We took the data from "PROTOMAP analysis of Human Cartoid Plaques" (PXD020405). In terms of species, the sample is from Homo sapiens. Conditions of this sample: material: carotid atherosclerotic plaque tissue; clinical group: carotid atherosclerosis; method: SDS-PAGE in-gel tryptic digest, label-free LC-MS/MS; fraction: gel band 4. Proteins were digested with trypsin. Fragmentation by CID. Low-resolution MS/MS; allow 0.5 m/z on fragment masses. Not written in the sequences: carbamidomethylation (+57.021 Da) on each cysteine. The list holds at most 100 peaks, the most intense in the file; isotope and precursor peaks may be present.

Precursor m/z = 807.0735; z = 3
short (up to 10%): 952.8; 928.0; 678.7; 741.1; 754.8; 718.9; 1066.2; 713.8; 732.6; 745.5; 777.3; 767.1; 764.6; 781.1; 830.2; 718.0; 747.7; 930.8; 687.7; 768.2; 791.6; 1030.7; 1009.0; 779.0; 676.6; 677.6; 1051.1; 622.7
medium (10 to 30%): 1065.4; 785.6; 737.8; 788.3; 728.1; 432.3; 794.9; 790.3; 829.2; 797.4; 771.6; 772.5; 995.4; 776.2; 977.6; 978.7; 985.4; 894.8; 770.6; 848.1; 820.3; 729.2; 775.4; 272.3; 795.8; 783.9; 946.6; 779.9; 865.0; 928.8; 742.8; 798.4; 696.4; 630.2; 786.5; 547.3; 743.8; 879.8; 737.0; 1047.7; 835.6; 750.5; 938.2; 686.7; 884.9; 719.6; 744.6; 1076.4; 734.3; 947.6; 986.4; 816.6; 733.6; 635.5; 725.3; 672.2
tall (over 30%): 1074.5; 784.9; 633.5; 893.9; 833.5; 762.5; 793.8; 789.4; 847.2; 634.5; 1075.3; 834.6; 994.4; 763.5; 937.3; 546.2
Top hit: M(+15.99)RDVVLSIVN(+0.98)DLTIAESNCPR - fairly confident, 85%
Theoretical neutral mass: 2418.1883 Da
Protein match: Collagen alpha-3(VI) chain (COL6A3, P12111)
Residues: 2421-2441
Taxon: Homo sapiens
Precursor neutral mass: 2418.199 Da
Fragment annotation: y2 (272.3), y3 (432.3), y4 (546.2), y4 M+1 (547.3), y5 (633.5), b13^2+ (737.8), y6 (762.5), y6 M+1 (763.5), y7 (833.5), y7 M+1 (834.6), b16^2+ (893.9), y8 (946.6), y8 M+1 (947.6), b18^2+ (994.4), y9-NH3 (1030.7), y9 (1047.7), b19^2+ (1074.5)